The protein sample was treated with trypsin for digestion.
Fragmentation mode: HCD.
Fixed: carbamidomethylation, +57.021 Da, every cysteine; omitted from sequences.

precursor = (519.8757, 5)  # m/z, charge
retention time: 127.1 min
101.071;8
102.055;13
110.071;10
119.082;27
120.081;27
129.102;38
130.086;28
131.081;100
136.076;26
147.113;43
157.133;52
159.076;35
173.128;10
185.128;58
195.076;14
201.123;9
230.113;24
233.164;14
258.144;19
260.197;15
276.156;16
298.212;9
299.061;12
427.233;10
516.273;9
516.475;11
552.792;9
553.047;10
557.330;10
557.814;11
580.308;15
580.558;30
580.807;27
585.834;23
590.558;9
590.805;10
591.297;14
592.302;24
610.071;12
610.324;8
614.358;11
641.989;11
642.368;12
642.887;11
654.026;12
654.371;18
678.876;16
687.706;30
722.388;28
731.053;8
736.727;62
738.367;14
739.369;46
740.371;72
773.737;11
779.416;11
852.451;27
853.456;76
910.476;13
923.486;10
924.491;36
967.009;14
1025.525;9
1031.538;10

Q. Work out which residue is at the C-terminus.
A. K, that is, lysine.

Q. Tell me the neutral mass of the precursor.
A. Result 2594.342 Da; calc: (m/z − 1.00728) × 5.

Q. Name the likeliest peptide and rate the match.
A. SATQFTGRYHYLGGRFVPPALEK - 0.99

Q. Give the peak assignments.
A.
* 147.113 = y1
* 276.156 = y2
* 557.330 = y5
* 585.834 = y11++
* 654.026 = y17+++
* 687.706 = y18+++
* 736.727 = y19+++
* 779.416 = y20+++
* 159.076 = b2
* 129.102 = y1-H2O
* 130.086 = y1-NH3
* 258.144 = y2-H2O
* 131.081 = a2
* 516.273 = p-H2O^5
* 516.475 = p-NH3^5
* 101.071 = imm Q
* 102.055 = imm E
* 110.071 = imm H
* 120.081 = imm F
* 136.076 = imm Y

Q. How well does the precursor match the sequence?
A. The computed m/z is 519.8752; the error is therefore +1.0 ppm.

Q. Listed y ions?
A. y1, y2, y5, y11, y17, y18, y19 and y20.

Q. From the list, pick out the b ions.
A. b2.